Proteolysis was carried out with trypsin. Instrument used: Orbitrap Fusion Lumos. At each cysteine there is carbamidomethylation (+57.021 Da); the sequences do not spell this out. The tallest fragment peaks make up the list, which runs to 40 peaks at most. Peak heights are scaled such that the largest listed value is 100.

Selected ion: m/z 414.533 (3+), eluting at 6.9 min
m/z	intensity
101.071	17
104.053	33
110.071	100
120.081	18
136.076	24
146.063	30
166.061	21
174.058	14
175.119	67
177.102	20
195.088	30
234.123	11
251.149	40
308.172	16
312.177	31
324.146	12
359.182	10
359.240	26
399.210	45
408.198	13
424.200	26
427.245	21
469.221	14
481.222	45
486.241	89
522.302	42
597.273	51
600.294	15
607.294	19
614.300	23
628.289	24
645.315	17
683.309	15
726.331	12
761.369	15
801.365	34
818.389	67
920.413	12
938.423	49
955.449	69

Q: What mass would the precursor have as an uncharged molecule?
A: The m/z less the proton mass (1.00728), all multiplied by 3, is 1240.577 Da.

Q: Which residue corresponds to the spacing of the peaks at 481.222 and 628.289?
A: The observed gap, 147.067, agrees with the residue mass of phenylalanine (F), 147.068.

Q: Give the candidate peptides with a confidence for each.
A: (+42.01)-MIHGFQSSHR
Estimated probability: 0.99
Runners-up: n/a

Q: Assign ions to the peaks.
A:
m/z 175.12: y1
m/z 312.18: y2
m/z 399.21: y3
m/z 486.24: y4
m/z 614.30: y5
m/z 761.37: y6
m/z 818.39: y7
m/z 955.45: y8
m/z 174.06: b1
m/z 424.20: b3
m/z 481.22: b4
m/z 628.29: b5
m/z 597.27: y5-NH3
m/z 801.37: y7-NH3
m/z 938.42: y8-NH3
m/z 146.06: a1
m/z 600.29: a5
m/z 195.09: internal HG
m/z 251.15: internal IH
m/z 308.17: internal IHG
m/z 101.07: immonium Q
m/z 104.05: immonium M
m/z 110.07: immonium H
m/z 120.08: immonium F

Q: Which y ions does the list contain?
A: y1, y2, y3, y4, y5, y6, y7 and y8.

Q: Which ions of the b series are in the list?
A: b1, b3, b4 and b5.

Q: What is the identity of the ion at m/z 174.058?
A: The peak at m/z 174.058 is the ion b1, which here means the first residue (M), charge 1+.

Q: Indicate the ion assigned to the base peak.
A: The identity of the m/z 110.071 peak is immonium H: the immonium ion of histidine.